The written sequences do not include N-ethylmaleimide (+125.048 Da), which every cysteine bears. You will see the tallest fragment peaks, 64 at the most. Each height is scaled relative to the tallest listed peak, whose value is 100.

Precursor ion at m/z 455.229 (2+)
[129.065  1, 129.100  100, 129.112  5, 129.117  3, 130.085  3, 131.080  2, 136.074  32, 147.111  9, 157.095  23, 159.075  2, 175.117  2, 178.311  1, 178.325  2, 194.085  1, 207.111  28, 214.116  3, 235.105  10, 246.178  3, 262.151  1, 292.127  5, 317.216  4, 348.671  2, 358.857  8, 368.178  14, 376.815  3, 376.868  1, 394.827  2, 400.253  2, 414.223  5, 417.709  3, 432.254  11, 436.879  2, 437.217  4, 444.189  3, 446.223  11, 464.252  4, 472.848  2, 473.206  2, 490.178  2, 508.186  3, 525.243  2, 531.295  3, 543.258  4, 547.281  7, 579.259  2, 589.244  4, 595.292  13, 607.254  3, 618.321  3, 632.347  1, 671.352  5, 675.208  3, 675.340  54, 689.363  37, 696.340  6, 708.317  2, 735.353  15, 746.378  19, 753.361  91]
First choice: GVGTMM[Oxidation]AVK
Certainty: 0.65
Close rivals: GVGTM[Oxidation]MAVK (confidence 0.30)
Fragment matches (best match): a2 (129.100) | y7 (753.361) | y7-CH4SO (689.363) | b2 (157.095) | y7-H2O (735.353) | y7-H2O²⁺ (368.178) | y5 (595.292) | precursor-H2O²⁺ (446.223) | y1 (147.111) | y6 (696.340) | y3 (317.216) | y4 (464.252) | b3 (214.116) | y2 (246.178) | y1-NH3 (130.085) | y8-H2O²⁺ (417.709) | y5-CH4SO (531.295) | internal-GT (159.075) | y6²⁺ (348.671) | internal-GT-CO (131.080) | y4-CH4SO (400.253)
Probable co-eluting peptide: YAGADGLSR [z=2] - y1 (175.117) | b2 (235.105) | y2 (262.151) | b3 (292.127) | y4 (432.254) | y5 (547.281) | y7 (675.340) | y8 (746.378)

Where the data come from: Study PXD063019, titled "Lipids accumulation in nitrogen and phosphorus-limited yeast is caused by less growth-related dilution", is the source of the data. The study's record names Yarrowia lipolytica and Rhodotorula toruloides. The digestion used trypsin. Fragmentation mode: HCD.